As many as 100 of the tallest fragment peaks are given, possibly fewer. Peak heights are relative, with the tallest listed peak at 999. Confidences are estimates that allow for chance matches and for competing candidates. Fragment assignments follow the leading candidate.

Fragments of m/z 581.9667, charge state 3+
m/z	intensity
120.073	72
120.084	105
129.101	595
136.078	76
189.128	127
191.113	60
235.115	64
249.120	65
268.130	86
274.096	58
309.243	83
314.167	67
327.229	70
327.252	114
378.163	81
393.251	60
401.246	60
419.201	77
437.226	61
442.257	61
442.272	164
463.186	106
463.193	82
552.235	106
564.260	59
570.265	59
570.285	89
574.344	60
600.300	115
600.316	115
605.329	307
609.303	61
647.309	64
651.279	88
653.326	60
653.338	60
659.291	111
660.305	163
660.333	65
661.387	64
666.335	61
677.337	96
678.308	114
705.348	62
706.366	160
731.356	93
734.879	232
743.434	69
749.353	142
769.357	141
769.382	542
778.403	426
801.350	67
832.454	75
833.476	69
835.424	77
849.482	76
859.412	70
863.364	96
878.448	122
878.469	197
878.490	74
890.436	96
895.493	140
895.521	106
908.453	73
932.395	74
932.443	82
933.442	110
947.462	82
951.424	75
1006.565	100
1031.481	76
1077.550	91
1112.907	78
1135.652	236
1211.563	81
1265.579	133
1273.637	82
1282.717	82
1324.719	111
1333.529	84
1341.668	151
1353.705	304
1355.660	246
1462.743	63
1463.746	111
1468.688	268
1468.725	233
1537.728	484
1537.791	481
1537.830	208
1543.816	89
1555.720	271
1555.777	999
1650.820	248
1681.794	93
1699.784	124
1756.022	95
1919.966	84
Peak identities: y(2) +LG at 189.128, y(6) at 609.303, y(11)^2 at 570.285, b(3) +KVV at 327.229, b(4) +D at 442.272, b(5) +Y at 605.329, b(6) +T at 706.366, b(8) +TA at 878.469, b(9) +K at 1006.565, b(10) +E at 1135.652, b(11) +F at 1282.717, b(12) +A at 1353.705, b(12)^2 at 677.337, b(13) +D at 1468.725, b(13)^2 at 734.879, b(14) +S at 1555.777, b(14)^2 at 778.403, b(3)-H2O at 309.243, b(14)-H2O at 1537.728, b(14)-H2O^2 at 769.382, b(15)-H2O at 1650.820, int(VDY) at 378.163, int(EFAD) at 463.186, imm F at 120.084, imm Y at 136.078
Sequence: KVVDYTTAKEFADSLG
Confidence: 0.99
PTMs: none; Formula: C78H122N18O27; Precursor mass error: +3.2 ppm; Bond coverage: 11 of 15; From protein: Ras-related protein Rab-1A (RAB1A, P62820); Species: Homo sapiens

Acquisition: The biological source of the sample is Homo sapiens. These are peptides measured without any protease digest. The experiment used TripleTOF 5600 as its mass spectrometer.